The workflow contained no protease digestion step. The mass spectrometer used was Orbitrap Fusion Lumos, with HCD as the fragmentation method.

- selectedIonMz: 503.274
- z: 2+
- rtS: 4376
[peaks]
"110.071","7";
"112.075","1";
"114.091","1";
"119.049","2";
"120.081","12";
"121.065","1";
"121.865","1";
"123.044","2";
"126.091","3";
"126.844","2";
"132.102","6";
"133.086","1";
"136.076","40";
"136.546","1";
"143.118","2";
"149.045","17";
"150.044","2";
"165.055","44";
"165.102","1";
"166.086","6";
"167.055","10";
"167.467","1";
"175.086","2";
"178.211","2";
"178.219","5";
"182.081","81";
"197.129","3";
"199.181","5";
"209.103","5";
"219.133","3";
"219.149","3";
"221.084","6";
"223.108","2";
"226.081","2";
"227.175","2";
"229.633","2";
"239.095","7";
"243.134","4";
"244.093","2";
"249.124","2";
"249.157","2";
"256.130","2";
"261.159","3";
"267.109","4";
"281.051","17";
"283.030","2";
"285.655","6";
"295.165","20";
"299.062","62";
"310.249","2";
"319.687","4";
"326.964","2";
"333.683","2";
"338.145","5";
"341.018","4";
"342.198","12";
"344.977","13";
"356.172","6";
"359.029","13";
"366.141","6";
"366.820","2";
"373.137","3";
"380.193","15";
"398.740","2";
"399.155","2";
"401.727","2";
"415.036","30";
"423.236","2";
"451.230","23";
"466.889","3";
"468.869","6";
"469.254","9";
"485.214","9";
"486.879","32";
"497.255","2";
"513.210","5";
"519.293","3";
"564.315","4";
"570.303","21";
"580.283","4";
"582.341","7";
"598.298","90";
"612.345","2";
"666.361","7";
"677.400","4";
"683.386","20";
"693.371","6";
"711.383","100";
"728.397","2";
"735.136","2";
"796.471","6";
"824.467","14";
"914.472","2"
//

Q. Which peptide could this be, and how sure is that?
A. IEHAFILY
ID confidence: 99%

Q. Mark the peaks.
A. {"110.071": "Imm-H", "120.081": "Imm-F", "136.076": "Imm-Y", "182.081": "y1", "199.181": "int. IL-28", "209.103": "int. HA", "227.175": "int. IL", "243.134": "b2", "261.159": "int. FI", "267.109": "int. EH", "295.165": "y2", "338.145": "int. EHA", "356.172": "int. HAF", "380.193": "b3", "423.236": "a4", "451.230": "b4", "469.254": "int. HAFI", "485.214": "int. EHAF", "570.303": "a5", "580.283": "b5-18", "598.298": "b5", "683.386": "a6", "693.371": "b6-18", "711.383": "b6", "796.471": "a7", "824.467": "b7"}

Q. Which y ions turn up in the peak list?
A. y1 and y2.

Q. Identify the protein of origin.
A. STAM-binding protein (STAMBP, O95630), residues 56 to 63.